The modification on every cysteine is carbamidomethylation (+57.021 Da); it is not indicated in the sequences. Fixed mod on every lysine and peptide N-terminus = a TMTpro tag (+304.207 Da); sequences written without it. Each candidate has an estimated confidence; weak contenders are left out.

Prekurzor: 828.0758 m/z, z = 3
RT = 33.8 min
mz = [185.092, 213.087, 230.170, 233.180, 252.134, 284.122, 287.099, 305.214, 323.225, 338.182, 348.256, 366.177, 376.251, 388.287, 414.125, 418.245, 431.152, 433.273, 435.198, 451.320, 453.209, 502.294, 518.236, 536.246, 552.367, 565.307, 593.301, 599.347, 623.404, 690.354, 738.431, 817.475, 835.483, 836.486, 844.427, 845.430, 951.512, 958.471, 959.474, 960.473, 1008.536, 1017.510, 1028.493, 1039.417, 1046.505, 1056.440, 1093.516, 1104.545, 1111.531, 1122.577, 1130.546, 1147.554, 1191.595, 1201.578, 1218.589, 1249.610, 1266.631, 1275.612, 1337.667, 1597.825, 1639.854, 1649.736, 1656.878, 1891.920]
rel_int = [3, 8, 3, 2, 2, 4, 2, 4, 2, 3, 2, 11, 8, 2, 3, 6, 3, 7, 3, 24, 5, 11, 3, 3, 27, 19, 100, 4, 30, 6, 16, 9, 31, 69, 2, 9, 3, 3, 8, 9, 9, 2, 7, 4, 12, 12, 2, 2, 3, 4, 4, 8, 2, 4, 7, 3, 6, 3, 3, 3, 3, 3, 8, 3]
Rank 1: AGCPPGNSTAGSNGDPDATK 99%
Modified residues: only the fixed ones
Theoretical neutral mass: 2481.2051 Da
Intensity explained: 57%
Cleavages seen: 11 of 19
Neutral mass: 2481.206 Da
Peak annotations:
y1+	451.320
y2+	552.367
y3+	623.404
y4+	738.431
y5+	835.483
y5++	418.245
b1+	376.251
b2+	433.273
b3+	593.301
b4+	690.354
b6+	844.427
b7+	958.471
y5-H2O+	817.475
y8-NH3+	1104.545
a1+	348.256
a3+	565.307
internal-DP-CO	185.092
internal-DP	213.087
internal-PPG	252.134
internal-PDA	284.122
internal-NGD	287.099
internal-PPGN	366.177
internal-PPGNS	453.209
cleaved tag	305.214

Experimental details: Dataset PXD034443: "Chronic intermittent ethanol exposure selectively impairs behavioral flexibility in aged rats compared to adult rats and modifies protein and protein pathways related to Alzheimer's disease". The material is from Rattus norvegicus. Sample details: material: hippocampus; time: aged (70 weeks old at start); tmt mix: ethanol gavage and water gavage rats; fraction: 17. Proteolysis was carried out with trypsin. Mass spectrometer used: Q Exactive HF.